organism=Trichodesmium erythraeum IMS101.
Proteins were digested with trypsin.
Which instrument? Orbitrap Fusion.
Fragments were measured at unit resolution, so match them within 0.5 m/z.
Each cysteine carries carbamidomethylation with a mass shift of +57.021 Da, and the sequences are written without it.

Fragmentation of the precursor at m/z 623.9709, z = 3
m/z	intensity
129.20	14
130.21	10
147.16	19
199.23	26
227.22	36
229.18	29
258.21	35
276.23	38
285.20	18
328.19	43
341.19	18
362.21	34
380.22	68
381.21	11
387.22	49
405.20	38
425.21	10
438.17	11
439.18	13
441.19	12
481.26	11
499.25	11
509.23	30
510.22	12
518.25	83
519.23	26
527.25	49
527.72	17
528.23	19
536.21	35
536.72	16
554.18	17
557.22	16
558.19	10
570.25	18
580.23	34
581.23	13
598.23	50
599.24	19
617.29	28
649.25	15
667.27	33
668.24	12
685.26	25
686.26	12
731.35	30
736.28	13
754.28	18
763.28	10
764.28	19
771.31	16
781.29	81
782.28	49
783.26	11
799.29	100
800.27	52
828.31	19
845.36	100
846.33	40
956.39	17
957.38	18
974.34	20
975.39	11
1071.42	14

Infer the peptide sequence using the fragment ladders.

Converting the precursor at m/z 623.9709 (3+) to neutral mass gives 1868.891 Da.

In the y series, reading runs from the C-terminus and begins at water plus a proton (19.018):
y1 147.16: +128.14 = K/Q
y2 276.23: +129.07 = E
y3 405.20: +128.97 = E
y4 518.25: +113.05 = L/I
y5 617.29: +99.04 = V
y6 731.35: +114.06 = N
y7 845.36: +114.01 = N
y8 974.34: +128.98 = E
y9 1071.42: +97.08 = P
Gap between the last y ion and the whole peptide (MH+): 798.48 = a gap that this step does not resolve

b ions in order from the N-terminus, measured from a proton (1.007):
b(n) 380.22: +379.21 = a gap that this step does not resolve
b(n) 527.25: +147.03 = F
b(n) 598.23: +70.98 = A
b(n) 685.26: +87.03 = S
b(n) 799.29: +114.03 = N

Sequence with mass gaps: [379.21 Da]FASNPENNVLEE(K/Q). Each L may be isoleucine.

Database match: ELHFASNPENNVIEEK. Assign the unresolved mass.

The gap of 379.21 is ELH, calculated 379.186.
The peptide's calculated mass is 1868.890 Da.

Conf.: very strong
Explained peaks: 147.16 is y1 +K | 276.23 is y2 +E | 405.20 is y3 +E | 518.25 is y4 +I | 617.29 is y5 +V | 731.35 is y6 +N | 845.36 is y7 +N | 974.34 is y8 +E | 1071.42 is y9 +P | 536.21 is y9^2 | 380.22 is b3 +ELH | 527.25 is b4 +F | 598.23 is b5 +A | 685.26 is b6 +S | 799.29 is b7 +N | 956.39 is y8-18 | 957.38 is y8-17 | 509.23 is b4-18 | 580.23 is b5-18 | 667.27 is b6-18 | 781.29 is b7-18 | 499.25 is a4 | 771.31 is a7 | 570.25 is b10^2 or a5 | 381.21 is b3+i | 510.22 is b4-18+i | 519.23 is y4+i | 581.23 is b5-18+i | 599.24 is b5+i | 668.24 is b6-18+i | 686.26 is b6+i | 782.28 is b7-18+i | 800.27 is b7+i | 846.33 is y7+i | 975.39 is y8+i